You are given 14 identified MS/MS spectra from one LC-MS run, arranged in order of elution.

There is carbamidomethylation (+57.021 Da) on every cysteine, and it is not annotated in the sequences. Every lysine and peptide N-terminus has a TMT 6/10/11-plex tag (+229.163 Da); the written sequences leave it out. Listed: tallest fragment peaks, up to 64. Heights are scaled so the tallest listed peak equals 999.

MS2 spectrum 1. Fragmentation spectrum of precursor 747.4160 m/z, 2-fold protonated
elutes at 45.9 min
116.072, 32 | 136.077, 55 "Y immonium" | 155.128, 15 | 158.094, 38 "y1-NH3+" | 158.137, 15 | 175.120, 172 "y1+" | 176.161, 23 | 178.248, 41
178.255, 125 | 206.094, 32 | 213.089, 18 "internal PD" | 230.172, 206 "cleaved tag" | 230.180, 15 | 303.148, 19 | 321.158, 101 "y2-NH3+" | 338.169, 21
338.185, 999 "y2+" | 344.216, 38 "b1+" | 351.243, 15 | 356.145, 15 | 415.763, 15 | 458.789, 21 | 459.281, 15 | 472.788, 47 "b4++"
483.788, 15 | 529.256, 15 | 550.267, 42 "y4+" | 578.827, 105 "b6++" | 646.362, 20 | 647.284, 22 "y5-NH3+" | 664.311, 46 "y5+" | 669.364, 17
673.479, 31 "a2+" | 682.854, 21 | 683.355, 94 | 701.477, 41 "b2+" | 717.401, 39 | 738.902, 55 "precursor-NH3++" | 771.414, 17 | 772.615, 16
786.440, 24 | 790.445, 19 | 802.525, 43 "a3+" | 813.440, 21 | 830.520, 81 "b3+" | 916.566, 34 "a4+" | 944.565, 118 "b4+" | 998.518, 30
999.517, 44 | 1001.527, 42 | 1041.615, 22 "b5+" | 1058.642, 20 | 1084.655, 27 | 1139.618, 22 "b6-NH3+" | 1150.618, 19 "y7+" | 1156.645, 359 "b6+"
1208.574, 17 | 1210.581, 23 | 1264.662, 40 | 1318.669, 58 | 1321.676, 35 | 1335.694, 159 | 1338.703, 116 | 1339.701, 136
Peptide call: NKENPDYR
Match confidence: 99%
Mass error: +9.0 ppm; Protein: Aspartyl/glutamyl-tRNA(Asn/Gln) amidotransferase subunit B (gatB, B8FXM2); Residues the ladder does not order: none

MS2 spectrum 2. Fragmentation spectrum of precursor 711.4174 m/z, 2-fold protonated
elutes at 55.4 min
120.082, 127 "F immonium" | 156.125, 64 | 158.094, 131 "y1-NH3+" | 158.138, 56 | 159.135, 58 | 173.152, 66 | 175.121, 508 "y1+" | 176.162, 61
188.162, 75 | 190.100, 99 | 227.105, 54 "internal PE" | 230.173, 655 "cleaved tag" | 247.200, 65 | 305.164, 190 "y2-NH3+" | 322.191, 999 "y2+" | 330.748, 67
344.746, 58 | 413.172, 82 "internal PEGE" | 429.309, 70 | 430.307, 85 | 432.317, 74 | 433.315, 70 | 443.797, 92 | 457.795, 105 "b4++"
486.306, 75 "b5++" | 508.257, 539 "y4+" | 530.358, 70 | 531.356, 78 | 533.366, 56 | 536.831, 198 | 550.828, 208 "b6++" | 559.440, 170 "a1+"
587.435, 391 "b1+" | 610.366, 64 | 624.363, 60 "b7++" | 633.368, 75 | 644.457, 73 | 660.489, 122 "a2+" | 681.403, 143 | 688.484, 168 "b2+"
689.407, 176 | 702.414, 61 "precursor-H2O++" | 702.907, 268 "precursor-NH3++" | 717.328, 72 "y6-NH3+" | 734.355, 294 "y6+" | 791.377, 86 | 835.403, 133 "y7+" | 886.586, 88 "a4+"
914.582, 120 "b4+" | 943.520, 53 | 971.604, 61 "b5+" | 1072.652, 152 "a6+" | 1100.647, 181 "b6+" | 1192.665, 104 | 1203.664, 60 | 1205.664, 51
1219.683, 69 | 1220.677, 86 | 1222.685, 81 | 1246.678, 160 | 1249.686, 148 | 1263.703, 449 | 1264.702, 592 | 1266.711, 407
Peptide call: KTPEGEFR
Match confidence: 99%
Mass error: +8.6 ppm; Protein: Putative septation protein SpoVG (spoVG, B8FY54); Residues the ladder does not order: P3-E4

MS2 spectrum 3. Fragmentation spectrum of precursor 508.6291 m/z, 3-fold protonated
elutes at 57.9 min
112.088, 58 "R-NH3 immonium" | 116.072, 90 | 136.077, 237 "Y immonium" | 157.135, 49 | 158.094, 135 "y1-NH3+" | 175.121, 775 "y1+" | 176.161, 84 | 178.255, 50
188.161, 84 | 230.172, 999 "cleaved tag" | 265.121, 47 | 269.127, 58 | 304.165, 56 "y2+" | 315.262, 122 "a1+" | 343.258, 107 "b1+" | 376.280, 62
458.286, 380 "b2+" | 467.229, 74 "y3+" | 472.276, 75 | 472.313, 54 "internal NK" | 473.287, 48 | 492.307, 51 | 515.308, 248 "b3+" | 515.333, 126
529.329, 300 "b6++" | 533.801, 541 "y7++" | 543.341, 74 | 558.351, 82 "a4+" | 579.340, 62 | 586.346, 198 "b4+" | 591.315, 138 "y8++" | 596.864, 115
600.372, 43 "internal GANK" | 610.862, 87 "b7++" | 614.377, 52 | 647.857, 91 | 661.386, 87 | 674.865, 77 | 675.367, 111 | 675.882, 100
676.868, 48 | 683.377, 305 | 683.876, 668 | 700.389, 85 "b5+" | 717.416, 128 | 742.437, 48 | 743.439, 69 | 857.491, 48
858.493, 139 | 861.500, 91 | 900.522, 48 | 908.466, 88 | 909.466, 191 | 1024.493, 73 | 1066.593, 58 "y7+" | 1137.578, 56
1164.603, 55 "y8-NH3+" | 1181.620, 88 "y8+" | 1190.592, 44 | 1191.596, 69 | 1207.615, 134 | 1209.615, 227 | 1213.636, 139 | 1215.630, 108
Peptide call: IDGANKYER
Match confidence: 99%
Mass error: +9.5 ppm; Protein: Ig domain protein group 2 domain protein (Dhaf_4476, B8FWI0); Residues the ladder does not order: none

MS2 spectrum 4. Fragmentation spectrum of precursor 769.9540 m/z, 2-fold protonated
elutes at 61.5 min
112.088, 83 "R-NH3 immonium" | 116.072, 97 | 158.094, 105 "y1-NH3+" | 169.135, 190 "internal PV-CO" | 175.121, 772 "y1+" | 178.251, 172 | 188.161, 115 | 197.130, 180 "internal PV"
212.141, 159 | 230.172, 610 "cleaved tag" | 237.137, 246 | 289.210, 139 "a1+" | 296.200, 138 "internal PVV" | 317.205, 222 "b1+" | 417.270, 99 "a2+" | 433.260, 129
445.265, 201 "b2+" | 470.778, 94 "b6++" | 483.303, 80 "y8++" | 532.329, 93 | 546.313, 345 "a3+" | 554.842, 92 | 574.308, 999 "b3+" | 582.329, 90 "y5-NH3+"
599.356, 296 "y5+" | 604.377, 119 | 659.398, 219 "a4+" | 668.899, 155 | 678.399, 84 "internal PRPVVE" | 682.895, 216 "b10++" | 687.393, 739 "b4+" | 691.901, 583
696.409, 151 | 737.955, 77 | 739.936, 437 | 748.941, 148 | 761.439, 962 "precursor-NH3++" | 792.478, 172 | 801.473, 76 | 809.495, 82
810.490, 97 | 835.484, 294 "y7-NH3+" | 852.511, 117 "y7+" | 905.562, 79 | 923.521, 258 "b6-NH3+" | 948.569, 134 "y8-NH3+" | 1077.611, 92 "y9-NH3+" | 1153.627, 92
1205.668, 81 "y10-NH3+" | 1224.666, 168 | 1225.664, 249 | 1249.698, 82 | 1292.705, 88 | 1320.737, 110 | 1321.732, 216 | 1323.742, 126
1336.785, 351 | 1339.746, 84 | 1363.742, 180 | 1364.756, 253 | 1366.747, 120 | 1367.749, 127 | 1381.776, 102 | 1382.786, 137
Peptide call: SQEIPRPVVER
Match confidence: 99%
Mass error: +10.1 ppm; Protein: Flagellar protein FlaG protein (Dhaf_4161, B8FTS7); Residues the ladder does not order: P5-R6, P7-E10

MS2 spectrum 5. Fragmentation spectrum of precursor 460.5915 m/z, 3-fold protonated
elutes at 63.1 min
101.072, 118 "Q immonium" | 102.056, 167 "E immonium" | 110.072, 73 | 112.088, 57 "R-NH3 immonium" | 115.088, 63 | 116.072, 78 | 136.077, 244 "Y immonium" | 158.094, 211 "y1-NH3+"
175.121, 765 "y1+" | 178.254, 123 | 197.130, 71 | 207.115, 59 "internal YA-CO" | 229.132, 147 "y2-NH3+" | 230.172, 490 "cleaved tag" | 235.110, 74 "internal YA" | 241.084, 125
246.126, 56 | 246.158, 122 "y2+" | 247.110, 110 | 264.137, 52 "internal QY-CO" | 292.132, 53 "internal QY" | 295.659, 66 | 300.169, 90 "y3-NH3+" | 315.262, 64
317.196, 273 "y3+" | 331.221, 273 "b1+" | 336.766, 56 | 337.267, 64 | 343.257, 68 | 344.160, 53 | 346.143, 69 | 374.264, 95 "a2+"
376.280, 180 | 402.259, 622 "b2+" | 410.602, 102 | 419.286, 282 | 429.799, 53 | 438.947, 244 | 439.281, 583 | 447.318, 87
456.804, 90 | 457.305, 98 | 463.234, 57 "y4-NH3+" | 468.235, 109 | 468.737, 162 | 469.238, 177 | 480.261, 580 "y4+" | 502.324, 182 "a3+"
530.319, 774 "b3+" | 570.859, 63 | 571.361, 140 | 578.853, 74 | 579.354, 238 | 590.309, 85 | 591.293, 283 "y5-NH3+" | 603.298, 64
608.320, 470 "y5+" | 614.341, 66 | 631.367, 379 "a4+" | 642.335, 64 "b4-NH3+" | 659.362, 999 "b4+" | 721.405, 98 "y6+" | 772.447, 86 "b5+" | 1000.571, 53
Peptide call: TAQELQYAAR
Match confidence: 99%
Mass error: +8.6 ppm; Protein: Methyl-accepting chemotaxis sensory transducer (Dhaf_4362, B8FVG5); Residues the ladder does not order: none

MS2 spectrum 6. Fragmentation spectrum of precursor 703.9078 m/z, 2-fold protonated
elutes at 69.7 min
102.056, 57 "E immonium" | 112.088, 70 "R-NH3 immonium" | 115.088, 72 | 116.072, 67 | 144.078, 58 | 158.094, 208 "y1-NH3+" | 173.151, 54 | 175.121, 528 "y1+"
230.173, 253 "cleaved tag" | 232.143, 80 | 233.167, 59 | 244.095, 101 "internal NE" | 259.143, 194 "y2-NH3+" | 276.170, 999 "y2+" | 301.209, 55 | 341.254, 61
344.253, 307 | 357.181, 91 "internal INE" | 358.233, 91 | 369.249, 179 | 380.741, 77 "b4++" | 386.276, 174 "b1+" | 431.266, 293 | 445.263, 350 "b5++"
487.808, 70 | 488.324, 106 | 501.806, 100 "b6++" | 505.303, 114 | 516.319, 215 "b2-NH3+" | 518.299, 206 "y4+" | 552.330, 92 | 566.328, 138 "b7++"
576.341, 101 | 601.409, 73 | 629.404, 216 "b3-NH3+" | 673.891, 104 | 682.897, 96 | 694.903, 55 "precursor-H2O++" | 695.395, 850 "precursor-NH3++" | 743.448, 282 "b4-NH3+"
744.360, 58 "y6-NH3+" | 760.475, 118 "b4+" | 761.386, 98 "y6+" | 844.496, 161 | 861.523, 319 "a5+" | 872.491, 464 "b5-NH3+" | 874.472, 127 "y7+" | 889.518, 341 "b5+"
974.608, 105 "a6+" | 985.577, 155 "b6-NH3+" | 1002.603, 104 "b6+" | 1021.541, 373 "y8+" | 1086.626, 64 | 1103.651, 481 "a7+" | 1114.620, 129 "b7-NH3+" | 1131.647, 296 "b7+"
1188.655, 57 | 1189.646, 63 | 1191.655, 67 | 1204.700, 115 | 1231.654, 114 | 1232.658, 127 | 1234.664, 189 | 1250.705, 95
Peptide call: RFINELETR
Match confidence: 99%
Mass error: +9.2 ppm; Protein: Urocanate reductase (Dhaf_4309, B8FUP4); Residues the ladder does not order: none

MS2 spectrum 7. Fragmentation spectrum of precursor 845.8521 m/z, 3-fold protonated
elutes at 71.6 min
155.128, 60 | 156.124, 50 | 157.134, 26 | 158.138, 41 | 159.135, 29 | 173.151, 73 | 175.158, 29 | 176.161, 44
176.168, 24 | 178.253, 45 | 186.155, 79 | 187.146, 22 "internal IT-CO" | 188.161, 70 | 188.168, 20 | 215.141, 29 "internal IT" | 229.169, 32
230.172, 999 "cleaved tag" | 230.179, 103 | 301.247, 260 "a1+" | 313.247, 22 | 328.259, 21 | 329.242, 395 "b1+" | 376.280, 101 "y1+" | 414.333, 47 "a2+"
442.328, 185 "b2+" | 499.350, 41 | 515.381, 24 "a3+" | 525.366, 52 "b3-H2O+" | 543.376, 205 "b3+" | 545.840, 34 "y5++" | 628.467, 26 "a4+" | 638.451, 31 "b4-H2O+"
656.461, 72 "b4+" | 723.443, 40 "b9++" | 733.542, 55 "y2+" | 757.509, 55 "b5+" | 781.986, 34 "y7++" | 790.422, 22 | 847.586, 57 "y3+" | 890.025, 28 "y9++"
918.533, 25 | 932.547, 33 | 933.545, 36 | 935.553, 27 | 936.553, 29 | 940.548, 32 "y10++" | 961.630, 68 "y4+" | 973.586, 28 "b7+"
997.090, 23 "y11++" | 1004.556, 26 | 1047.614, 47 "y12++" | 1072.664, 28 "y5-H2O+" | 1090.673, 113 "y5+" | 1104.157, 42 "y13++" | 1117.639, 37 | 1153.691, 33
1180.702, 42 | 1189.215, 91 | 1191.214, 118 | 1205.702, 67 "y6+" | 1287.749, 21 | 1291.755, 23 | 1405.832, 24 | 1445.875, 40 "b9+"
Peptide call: VITLTSEKDENNKK
Match confidence: 99%
Mass error: +10.0 ppm; Protein: 4Fe-4S ferredoxin iron-sulfur binding domain protein (Dhaf_3746, B8FRK2); Residues the ladder does not order: S6-E7

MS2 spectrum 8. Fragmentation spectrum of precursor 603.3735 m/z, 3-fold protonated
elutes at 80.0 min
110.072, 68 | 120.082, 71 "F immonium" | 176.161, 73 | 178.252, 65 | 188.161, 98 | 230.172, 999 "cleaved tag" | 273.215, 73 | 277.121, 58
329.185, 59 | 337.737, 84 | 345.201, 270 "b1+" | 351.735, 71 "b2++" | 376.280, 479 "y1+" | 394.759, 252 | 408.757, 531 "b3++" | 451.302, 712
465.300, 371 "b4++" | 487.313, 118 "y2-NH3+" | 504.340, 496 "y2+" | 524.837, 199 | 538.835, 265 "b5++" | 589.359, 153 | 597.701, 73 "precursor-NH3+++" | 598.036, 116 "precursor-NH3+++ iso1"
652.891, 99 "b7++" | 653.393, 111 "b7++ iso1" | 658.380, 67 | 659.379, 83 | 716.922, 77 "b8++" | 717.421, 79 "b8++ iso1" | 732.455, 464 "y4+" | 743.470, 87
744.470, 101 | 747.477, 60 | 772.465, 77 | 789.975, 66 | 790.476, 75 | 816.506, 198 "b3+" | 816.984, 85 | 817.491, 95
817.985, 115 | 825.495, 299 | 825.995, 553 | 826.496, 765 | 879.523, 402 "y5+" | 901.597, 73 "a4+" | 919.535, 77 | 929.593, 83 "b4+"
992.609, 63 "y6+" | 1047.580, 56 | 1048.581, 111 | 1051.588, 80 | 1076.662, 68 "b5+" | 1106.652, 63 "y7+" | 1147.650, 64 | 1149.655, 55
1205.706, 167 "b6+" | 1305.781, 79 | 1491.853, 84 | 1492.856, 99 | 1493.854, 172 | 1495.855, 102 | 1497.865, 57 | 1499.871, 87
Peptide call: DKNIFEVQK
Match confidence: 99%
Mass error: +9.6 ppm; Protein: Bacterial Pleckstrin homology domain-containing protein (Dhaf_2968, B8FYR8); Residues the ladder does not order: none

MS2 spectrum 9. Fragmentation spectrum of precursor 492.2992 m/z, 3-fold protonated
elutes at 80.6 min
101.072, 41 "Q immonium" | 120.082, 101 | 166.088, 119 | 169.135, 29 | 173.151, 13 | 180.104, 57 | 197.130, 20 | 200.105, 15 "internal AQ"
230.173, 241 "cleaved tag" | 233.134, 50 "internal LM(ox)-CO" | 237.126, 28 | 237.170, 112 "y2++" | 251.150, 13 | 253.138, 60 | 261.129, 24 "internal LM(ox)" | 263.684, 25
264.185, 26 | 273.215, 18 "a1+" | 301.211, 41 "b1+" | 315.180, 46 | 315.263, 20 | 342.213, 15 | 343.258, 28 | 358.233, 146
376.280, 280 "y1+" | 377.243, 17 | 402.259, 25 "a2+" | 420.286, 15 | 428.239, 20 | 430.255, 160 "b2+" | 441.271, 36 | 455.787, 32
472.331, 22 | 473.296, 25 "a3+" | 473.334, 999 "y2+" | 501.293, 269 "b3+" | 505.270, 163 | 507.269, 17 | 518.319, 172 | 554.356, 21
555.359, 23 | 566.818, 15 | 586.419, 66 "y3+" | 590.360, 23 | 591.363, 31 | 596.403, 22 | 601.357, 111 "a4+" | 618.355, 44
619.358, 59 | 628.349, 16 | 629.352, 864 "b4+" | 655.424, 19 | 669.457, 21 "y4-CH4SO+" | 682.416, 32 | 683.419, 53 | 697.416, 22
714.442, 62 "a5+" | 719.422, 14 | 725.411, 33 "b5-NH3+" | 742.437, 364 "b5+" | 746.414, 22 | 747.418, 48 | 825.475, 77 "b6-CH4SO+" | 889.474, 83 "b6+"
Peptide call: AEAQLM(ox)IPK
Match confidence: 99%
Mass error: +8.6 ppm; Protein: Efflux transporter, RND family, MFP subunit (Dhaf_4678, B8FXS4); Residues the ladder does not order: none

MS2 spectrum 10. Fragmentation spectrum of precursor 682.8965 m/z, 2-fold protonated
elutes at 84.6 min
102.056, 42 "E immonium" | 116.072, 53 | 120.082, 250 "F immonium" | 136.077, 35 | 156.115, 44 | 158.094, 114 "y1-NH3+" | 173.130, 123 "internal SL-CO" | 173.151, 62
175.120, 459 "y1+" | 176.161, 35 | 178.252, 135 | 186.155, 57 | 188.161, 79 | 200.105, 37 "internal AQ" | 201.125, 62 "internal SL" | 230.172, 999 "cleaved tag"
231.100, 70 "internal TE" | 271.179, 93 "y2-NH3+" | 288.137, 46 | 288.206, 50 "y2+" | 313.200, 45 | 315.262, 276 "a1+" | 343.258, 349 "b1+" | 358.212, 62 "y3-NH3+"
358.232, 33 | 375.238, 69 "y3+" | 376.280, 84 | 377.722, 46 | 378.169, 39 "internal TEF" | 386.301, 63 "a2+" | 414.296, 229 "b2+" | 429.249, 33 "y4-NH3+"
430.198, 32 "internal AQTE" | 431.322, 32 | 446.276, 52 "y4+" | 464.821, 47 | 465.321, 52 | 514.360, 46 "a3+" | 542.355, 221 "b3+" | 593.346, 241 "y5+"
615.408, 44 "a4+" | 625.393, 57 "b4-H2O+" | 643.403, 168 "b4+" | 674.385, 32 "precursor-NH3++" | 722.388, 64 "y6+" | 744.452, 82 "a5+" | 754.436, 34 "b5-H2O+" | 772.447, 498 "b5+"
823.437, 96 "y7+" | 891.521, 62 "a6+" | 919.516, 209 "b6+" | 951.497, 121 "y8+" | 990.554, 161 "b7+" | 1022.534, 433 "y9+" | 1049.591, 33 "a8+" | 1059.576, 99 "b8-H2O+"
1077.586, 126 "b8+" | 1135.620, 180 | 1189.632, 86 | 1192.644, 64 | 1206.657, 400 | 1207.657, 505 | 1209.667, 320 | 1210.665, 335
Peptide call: LAQTEFASLR
Match confidence: 99%
Mass error: +8.9 ppm; Protein: Signal transduction histidine kinase regulating citrate/malate metabolism (Dhaf_2424, B8FU38); Residues the ladder does not order: none

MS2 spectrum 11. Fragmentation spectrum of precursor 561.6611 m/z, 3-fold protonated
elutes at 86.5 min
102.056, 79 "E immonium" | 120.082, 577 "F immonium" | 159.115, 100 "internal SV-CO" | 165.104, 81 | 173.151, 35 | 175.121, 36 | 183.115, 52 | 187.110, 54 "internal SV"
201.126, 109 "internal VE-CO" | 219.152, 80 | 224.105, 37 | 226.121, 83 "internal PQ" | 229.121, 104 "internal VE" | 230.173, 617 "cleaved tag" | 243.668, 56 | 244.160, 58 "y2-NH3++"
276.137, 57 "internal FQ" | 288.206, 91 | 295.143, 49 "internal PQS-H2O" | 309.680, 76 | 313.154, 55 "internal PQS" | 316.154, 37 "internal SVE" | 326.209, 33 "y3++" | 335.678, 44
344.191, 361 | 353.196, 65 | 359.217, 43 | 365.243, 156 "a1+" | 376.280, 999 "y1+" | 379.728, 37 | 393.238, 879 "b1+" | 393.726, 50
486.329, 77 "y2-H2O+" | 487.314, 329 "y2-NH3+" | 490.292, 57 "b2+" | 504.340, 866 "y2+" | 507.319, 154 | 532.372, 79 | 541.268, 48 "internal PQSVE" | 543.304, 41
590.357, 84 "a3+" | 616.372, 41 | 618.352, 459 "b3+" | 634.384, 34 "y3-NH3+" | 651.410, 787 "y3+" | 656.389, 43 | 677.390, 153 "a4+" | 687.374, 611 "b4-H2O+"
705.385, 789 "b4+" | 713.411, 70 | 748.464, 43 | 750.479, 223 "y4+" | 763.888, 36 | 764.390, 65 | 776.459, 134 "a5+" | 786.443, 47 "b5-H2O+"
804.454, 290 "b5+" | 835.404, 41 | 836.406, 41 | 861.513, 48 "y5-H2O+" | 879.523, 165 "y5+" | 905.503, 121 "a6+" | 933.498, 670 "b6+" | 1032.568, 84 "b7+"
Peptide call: YPQSVEVFQK
Match confidence: 99%
Mass error: +10.1 ppm; Protein: DUF1858 domain-containing protein (Dhaf_1071, B8FZQ7); Residues the ladder does not order: none

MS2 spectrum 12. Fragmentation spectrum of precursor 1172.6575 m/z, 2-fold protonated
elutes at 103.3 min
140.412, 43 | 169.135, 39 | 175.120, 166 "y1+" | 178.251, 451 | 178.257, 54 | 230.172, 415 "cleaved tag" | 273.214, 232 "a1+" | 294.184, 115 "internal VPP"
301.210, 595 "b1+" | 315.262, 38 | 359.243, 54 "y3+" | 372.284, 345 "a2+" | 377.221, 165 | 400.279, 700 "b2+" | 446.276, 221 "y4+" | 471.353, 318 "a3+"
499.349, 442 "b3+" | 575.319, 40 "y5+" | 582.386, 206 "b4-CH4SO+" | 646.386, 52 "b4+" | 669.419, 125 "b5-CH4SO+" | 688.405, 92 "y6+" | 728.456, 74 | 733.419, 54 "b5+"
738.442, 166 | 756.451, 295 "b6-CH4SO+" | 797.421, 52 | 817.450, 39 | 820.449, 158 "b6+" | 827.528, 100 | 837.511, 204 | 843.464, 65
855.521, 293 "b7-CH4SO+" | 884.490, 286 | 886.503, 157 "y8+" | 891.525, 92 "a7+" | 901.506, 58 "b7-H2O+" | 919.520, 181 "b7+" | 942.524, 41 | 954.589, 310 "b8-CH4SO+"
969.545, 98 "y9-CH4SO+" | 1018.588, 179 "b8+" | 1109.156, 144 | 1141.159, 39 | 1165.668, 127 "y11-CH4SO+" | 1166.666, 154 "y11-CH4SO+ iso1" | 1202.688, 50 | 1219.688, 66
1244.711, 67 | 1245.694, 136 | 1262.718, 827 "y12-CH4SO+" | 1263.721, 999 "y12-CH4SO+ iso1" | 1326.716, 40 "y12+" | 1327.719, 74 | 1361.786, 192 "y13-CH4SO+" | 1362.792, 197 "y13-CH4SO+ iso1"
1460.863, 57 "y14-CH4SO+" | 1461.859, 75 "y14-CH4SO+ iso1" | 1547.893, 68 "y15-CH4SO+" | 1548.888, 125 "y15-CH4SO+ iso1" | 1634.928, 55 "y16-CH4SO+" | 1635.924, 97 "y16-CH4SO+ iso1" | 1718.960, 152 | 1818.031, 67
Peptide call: AVVM(ox)SSVVPPVM(ox)PTLESLAR
Match confidence: 99%
Mass error: +11.1 ppm; Protein: Type III pantothenate kinase (coaX, B8FZE5); Residues the ladder does not order: P9-M12, P13-T14, L18-A19

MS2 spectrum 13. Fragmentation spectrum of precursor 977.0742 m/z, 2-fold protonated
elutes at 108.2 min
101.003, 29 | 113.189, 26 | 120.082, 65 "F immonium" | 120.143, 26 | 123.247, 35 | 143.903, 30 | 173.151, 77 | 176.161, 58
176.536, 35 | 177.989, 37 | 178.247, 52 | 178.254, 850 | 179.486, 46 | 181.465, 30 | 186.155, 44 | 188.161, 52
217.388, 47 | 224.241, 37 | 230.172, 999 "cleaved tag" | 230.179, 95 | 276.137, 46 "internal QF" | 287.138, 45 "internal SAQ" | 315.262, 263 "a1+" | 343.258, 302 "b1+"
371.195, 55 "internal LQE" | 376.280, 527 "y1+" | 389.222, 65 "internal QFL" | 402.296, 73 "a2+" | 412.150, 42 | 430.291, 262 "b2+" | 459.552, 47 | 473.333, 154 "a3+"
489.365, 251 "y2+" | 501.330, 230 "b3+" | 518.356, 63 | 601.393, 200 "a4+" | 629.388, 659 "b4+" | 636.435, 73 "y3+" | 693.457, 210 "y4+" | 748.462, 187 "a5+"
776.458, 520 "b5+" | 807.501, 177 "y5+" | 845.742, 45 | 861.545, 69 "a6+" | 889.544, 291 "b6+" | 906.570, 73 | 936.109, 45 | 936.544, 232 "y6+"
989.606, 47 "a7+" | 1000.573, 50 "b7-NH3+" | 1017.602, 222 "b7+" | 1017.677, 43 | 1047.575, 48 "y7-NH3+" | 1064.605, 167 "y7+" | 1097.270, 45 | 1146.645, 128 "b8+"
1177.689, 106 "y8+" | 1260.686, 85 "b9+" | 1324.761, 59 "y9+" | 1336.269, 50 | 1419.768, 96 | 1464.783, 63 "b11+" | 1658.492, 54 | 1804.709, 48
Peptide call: LSAQFLQENGFIK
Match confidence: 99%
Mass error: +10.3 ppm; Protein: Aliphatic sulfonates family ABC transporter, periplsmic ligand-binding protein (Dhaf_3641, B8FQX1); Residues the ladder does not order: none

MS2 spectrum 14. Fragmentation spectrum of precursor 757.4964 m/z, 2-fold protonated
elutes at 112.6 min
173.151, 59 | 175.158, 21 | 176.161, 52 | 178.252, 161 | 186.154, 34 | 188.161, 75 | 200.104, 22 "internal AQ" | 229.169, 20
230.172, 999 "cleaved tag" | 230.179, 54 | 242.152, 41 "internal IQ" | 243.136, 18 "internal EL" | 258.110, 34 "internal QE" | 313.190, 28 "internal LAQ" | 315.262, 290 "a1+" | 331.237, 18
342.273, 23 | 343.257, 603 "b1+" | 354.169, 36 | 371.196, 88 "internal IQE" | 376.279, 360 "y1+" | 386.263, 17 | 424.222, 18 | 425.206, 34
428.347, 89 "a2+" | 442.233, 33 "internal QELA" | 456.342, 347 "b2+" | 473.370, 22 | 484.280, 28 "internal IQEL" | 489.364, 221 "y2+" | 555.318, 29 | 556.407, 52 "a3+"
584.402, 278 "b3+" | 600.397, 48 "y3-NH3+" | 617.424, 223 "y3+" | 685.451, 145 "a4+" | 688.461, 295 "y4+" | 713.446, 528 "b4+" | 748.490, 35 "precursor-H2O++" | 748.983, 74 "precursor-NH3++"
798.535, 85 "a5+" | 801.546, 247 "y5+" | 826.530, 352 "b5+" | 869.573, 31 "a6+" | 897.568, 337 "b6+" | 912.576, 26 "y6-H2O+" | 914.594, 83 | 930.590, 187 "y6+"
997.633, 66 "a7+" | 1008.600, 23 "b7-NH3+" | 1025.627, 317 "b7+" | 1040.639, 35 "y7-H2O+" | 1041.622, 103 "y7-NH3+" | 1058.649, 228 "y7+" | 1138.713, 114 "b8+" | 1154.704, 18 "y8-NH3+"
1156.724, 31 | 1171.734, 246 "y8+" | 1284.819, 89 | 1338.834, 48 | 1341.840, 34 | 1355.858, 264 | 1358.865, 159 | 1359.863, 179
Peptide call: LIQELAQLK
Match confidence: 99%
Mass error: +9.1 ppm; Protein: histidine kinase (Dhaf_2790, B8FX95); Residues the ladder does not order: none

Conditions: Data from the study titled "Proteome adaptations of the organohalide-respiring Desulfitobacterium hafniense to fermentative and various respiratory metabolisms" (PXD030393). Origin (species): Desulfitobacterium hafniense DCB-2. Experimental condition: strain: DCB-2; material: cells; extract: OFF-Gel peptide fraction; fraction: 07. Proteolytic enzyme: trypsin. MS instrument: Orbitrap Fusion Lumos | fragmentation: HCD.